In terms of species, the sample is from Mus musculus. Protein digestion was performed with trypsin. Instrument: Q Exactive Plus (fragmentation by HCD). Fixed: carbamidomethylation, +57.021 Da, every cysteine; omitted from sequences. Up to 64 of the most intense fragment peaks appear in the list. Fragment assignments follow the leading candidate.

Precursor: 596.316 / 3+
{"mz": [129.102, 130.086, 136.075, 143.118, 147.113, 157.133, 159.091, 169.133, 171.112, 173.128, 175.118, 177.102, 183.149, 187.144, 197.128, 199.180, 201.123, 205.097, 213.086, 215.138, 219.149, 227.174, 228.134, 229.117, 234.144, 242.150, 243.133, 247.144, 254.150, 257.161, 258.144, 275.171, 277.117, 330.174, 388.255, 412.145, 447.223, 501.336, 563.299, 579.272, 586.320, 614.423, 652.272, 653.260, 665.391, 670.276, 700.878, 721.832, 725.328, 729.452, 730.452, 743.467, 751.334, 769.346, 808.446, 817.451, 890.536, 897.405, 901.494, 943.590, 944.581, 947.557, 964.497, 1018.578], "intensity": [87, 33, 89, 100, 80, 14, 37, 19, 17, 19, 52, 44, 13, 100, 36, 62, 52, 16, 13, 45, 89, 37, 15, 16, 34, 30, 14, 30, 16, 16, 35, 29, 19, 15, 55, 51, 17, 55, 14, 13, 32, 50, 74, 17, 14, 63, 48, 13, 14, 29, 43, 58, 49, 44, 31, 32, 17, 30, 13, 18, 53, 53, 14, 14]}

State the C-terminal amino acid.
Lysine (K)

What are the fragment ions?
{"y1": 147.113, "y2": 275.171, "y3": 388.255, "y4": 501.336, "y5": 614.423, "y6": 743.467, "y7": 890.536, "y8": 947.557, "y9": 1018.578, "b2": 213.086, "b7": 670.276, "b8": 769.346, "b10": 897.405, "y1-H2O": 129.102, "y1-NH3": 130.086, "y2-H2O": 257.161, "y2-NH3": 258.144, "b7-H2O": 652.272, "b7-NH3": 653.260, "b8-H2O": 751.334, "int VAG": 228.134, "int GFEL": 447.223}

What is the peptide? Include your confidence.
1) DPQGNGTVAGFELLLQK, very strong

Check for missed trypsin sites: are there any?
None present.

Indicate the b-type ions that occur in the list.
b2, b7, b8 and b10.

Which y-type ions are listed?
y1, y2, y3, y4, y5, y6, y7, y8 and y9.